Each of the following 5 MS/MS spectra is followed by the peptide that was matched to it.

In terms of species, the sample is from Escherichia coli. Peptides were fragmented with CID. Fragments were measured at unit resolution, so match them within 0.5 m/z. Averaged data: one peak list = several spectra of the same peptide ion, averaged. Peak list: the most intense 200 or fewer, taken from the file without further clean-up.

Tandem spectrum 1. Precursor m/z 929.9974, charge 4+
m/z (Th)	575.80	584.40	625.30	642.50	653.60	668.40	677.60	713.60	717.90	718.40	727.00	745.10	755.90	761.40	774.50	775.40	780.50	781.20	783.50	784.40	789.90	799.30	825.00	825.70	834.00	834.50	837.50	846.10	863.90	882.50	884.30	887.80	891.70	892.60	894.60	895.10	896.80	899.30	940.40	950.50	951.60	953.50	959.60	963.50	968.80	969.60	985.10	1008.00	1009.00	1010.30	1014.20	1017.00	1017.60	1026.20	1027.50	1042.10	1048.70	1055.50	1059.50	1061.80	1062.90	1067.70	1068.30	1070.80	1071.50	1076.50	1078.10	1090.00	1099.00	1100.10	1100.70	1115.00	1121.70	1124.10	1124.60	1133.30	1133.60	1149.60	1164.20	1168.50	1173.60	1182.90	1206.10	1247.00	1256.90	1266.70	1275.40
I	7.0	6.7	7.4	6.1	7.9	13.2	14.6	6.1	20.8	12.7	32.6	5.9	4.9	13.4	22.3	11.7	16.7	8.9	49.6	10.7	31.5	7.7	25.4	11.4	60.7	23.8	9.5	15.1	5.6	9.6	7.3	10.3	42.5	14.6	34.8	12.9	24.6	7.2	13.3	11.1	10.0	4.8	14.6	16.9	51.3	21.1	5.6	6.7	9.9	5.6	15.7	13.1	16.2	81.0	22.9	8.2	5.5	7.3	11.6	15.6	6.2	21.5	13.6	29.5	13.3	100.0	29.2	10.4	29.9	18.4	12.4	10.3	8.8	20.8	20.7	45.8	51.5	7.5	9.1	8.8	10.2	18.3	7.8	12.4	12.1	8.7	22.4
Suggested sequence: DRNTAIGAGAGALGGAVLTDGSTLGTLGGAAVGGVIGHQVGK (confidence 0.99)
Bonds covered: 18 of 41
Taxon: Escherichia coli
Marked peaks:
1076.50 y24++
1026.20 y23++
834.00 b19++
1133.60 y25++
968.80 y22++
783.50 b18++
891.70 b20++
894.60 y9
727.00 b17++
1099.00 b25++
1070.80 b24++
1275.40 y29++
1182.90 y26++
963.50 b22++
1014.20 b23++
677.60 b16++
1247.00 y28++
837.50 y8
1121.70 y12
1168.50 b13
1206.10 b27++
799.30 b8
625.30 y6
1055.50 b12
755.90 y25+++

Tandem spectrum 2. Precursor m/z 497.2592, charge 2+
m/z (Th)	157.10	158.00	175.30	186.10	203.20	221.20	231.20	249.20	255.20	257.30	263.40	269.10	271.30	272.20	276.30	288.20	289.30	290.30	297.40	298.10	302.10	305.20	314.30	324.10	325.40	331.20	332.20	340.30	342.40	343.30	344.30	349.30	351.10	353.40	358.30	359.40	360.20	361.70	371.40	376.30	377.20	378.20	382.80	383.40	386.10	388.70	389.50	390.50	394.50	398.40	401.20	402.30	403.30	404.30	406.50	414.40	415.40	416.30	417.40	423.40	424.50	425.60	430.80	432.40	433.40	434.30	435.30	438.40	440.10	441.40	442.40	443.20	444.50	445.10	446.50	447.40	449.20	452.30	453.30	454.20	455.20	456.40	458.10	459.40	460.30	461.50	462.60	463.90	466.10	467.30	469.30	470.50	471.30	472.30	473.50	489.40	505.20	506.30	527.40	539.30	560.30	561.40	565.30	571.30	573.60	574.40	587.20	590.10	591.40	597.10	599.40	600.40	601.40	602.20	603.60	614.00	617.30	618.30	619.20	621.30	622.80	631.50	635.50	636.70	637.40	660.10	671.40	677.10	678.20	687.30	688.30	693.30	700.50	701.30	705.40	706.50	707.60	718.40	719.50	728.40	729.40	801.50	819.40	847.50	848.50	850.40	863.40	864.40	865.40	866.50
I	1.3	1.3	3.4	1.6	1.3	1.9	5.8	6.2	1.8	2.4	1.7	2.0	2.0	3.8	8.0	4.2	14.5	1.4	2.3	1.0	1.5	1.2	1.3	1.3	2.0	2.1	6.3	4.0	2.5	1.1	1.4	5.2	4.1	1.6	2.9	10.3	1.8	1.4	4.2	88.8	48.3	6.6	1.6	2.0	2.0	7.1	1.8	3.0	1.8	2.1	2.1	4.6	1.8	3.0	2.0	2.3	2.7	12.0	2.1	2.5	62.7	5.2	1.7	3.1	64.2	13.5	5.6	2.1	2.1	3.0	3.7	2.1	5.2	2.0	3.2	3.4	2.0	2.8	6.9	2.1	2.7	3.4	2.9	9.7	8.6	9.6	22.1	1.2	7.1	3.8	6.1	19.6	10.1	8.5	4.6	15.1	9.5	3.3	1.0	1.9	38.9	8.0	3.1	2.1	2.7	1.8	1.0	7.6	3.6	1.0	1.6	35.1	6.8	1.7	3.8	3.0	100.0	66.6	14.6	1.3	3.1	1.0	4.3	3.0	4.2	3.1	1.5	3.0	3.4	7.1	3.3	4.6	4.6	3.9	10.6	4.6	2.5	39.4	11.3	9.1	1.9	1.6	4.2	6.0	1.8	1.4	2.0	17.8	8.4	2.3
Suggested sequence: GAFTGAISNR (confidence 0.99)
Bonds covered: 8 of 9
Taxon: Escherichia coli
Marked peaks:
617.30 y6
376.30 y3
433.40 y8++
718.40 y7
560.30 y5
600.40 b7-H2O or y6-NH3
489.40 y4
289.30 y2
416.30 b5-H2O
719.50 y7 iso1
705.40 b8
505.20 b6
561.40 y5 iso1
276.30 b3
847.50 y8-H2O
706.50 b8 iso1
819.40 b9
506.30 b6 iso1
417.40 b5-H2O iso1
848.50 y8-H2O iso1

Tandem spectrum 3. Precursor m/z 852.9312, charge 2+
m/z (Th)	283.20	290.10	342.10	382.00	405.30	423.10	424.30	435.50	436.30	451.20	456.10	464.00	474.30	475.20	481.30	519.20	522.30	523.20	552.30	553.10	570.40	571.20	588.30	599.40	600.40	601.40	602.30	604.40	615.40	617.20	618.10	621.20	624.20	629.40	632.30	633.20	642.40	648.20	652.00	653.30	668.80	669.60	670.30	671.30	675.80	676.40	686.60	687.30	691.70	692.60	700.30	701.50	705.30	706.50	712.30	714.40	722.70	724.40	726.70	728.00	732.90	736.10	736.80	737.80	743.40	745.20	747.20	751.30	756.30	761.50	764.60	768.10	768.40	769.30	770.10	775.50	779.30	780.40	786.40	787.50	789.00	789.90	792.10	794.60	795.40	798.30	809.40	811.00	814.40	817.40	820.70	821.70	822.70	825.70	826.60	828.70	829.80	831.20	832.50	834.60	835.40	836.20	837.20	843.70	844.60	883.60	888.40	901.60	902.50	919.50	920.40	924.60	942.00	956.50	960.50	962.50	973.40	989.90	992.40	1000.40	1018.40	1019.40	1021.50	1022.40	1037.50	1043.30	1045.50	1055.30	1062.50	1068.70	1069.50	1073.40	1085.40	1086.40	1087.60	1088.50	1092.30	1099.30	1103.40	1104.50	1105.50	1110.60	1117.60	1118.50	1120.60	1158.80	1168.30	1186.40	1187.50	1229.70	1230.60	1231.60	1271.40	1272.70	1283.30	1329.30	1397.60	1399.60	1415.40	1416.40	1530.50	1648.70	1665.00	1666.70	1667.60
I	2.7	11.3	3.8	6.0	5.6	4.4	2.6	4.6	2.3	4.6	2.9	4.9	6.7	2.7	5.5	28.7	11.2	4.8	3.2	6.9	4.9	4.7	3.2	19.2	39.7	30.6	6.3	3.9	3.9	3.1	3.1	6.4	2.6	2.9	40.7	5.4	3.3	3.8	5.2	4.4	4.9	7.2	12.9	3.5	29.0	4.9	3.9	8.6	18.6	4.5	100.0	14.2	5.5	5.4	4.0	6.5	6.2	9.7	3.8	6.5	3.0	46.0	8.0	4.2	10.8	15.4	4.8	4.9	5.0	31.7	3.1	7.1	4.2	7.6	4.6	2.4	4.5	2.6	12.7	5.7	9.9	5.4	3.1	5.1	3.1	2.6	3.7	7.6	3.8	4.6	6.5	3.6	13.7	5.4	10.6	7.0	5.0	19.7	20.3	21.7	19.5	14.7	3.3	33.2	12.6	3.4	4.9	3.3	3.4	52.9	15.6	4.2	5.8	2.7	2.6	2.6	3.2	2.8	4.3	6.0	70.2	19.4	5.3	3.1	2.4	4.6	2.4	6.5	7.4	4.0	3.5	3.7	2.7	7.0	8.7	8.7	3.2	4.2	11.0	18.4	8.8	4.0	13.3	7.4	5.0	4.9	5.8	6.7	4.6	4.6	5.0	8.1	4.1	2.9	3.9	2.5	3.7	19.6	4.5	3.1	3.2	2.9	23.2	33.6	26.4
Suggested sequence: FSAPANVVSSILNDDR (confidence 0.99)
Bonds covered: 12 of 15
Taxon: Escherichia coli
Marked peaks:
700.30 y13++
1018.40 y9
919.50 y8
736.10 y14++
632.30 y5
843.70 precursor-H2O++
519.20 y4
832.50 y7
1399.60 y13
1019.40 y9 iso1
920.40 y8 iso1
745.20 y6
1117.60 y10
670.30 b7-NH3
786.40 b8
290.10 y2
687.30 b7
1231.60 y11
1118.50 y10 iso1
474.30 b5
787.50 b8 iso1
405.30 y3
633.20 y5 iso1
768.40 b8-H2O
814.40 y7-H2O
1073.40 b11
1397.60 b14-H2O
671.30 b7-NH3 iso1
588.30 b6
475.20 b5 iso1
960.50 b10

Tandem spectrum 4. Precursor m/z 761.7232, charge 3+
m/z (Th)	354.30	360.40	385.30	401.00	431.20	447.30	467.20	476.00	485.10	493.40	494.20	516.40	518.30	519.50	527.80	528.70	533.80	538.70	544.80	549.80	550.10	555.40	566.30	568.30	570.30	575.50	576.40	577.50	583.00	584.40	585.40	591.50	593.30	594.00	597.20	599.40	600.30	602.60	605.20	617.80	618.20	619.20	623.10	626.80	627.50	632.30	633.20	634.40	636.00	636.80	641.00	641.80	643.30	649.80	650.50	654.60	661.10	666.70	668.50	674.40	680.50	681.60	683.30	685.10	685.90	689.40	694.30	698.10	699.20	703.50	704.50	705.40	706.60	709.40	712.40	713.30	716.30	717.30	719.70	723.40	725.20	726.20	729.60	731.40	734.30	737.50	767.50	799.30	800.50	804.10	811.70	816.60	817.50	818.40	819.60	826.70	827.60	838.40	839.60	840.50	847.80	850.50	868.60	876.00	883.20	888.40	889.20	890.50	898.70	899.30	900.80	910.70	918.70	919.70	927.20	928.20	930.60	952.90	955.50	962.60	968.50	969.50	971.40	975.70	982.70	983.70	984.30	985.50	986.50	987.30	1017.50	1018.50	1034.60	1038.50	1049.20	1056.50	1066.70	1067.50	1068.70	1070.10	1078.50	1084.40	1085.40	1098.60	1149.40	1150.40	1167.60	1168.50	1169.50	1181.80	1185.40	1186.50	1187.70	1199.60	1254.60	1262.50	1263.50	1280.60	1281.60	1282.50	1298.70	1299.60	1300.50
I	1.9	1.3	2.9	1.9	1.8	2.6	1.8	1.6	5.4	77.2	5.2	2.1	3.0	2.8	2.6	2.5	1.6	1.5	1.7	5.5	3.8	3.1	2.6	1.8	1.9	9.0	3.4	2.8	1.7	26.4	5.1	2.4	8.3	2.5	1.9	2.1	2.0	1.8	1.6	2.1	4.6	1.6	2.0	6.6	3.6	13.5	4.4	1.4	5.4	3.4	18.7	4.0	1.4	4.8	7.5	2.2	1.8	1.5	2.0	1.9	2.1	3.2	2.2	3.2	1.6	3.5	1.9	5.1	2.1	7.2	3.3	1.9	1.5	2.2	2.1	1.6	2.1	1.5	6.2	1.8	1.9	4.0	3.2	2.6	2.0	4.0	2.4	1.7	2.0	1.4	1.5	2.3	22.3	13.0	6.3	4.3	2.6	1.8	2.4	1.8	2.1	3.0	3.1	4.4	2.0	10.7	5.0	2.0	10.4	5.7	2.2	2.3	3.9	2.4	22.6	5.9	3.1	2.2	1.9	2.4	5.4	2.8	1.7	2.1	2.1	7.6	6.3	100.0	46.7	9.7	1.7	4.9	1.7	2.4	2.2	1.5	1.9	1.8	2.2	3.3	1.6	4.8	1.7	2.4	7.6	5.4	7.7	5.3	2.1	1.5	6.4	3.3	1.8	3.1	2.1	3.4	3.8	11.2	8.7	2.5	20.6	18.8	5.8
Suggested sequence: EGMIGNVHFVTIPANANASAAAK (confidence 0.99)
Bonds covered: 9 of 22
Taxon: Escherichia coli
Marked peaks:
985.50 y11 or b9
493.40 y11++ or b9++
584.40 b11-H2O++
927.20 y19++
817.50 y9
1298.70 y14 or b12
641.00 b12-H2O++ or y14-H2O++
632.30 y7
818.40 y9 iso1
1280.60 b12-H2O
888.40 y10
898.70 y18++
1281.60 b12-H2O iso1
593.30 b11++
633.20 y7 iso1
1199.60 y13
518.30 y6
447.30 y5
1098.60 y12

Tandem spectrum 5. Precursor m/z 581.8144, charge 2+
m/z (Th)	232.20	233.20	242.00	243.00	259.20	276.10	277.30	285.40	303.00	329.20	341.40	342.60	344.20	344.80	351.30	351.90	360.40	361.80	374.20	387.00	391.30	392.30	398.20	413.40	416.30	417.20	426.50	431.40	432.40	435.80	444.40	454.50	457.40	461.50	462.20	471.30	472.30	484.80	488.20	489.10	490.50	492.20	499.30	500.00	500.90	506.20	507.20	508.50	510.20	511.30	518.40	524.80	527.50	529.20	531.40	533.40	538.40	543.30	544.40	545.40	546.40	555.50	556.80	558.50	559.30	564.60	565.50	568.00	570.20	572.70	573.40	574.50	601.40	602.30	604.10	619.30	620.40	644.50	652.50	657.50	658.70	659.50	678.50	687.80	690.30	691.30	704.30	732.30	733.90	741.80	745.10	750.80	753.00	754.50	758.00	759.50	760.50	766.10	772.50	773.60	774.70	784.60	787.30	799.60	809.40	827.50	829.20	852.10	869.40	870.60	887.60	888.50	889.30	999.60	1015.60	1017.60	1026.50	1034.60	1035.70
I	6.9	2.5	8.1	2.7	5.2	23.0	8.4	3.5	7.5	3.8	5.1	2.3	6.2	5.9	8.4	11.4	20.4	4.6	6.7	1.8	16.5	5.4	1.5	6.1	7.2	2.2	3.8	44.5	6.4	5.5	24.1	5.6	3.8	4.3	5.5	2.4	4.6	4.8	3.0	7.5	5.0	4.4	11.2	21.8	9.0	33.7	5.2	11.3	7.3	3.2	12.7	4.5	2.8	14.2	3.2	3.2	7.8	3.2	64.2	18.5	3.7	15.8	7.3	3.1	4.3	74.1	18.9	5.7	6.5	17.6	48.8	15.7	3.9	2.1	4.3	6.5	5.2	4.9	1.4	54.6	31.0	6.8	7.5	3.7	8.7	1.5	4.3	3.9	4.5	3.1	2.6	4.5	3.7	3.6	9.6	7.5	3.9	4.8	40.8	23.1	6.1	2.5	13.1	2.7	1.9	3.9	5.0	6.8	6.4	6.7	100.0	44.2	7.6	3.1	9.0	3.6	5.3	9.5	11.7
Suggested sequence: FQDDILAGRK (confidence 0.99)
Bonds covered: 7 of 9
Taxon: Escherichia coli
Marked peaks:
887.60 y8
544.40 y5
657.50 y6
431.40 y4
888.50 y8 iso1
772.50 y7
506.20 b4
444.40 y8++
773.60 y7 iso1
276.10 b2
360.40 y3
545.40 y5 iso1
572.70 precursor-H2O++
391.30 b3
508.50 y9++
1015.60 y9
374.20 b3-NH3
619.30 b5
432.40 y4 iso1
392.30 b3 iso1
259.20 b2-NH3
507.20 b4 iso1
601.40 b5-H2O
754.50 y7-H2O
999.60 b9-NH3
488.20 b4-H2O